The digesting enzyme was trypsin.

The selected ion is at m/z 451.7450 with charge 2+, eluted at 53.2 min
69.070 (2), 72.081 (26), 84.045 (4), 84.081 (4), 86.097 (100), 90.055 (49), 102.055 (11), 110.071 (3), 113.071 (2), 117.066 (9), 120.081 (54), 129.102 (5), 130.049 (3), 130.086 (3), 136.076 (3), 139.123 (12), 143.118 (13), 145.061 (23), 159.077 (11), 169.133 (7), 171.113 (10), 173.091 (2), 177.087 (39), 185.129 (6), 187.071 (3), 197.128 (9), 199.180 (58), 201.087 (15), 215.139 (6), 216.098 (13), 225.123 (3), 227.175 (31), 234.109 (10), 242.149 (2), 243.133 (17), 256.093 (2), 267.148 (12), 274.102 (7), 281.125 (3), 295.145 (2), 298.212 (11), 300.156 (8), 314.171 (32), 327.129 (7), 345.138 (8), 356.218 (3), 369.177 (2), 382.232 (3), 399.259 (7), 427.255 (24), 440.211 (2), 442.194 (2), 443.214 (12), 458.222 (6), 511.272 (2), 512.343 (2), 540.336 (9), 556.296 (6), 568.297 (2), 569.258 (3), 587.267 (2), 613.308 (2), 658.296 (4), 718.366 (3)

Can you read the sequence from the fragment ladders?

The precursor is at m/z 451.7450, its charge is 2+, and its neutral mass is 901.475 Da.

Starting from water plus a proton (19.018), the y series reads from the C-terminus:
y1 90.055: +71.037 = A
y2 177.087: +87.032 = S
y3 234.109: +57.022 = G
Subtracting the last y ion from MH+: 668.37 = a gap (residues unknown)

We read the b series from the N-terminus, starting from a proton (1.007):
b2 227.175: +226.168 = a mass that would fit L/I + L/I
b3 298.212: +71.037 = A
b4 427.255: +129.043 = E
b5 540.336: +113.081 = L/I

b 540.336 plus y 234.109 differs from the neutral mass plus two protons by 129.04 = E

These singly charged ions give only part of the sequence: <gap 226.168>AELEGSA. Read L as L or I.

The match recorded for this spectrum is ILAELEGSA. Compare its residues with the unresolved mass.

226.168 = IL (calculated 226.168)
Total: 901.476 Da calculated, 901.475 Da from the precursor.

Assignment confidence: 99%
Peak labels: 90.06 = y1 +A | 177.09 = y2 +S | 234.11 = y3 +G | 227.18 = b2 +IL | 298.21 = b3 +A | 427.26 = b4 +E | 540.34 = b5 +L | 159.08 = y2-H2O | 216.10 = y3-H2O | 345.14 = y4-H2O | 458.22 = y5-H2O | 587.27 = y6-H2O | 658.30 = y7-H2O | 199.18 = a2 | 399.26 = a4 | 512.34 = a5 | 117.07 = internal GS-CO | 145.06 = internal GS | 173.09 = internal AE-CO | 185.13 = internal LA | 187.07 = internal EG | 201.09 = internal AE | 215.14 = internal EL-CO | 225.12 = internal EL-H2O | 243.13 = internal EL | 256.09 = internal EGS-H2O | 274.10 = internal EGS | 300.16 = internal LEG | 314.17 = internal LAE | 443.21 = internal AELE | 84.05 = E-H2O immonium | 86.10 = L/I immonium | 102.06 = E immonium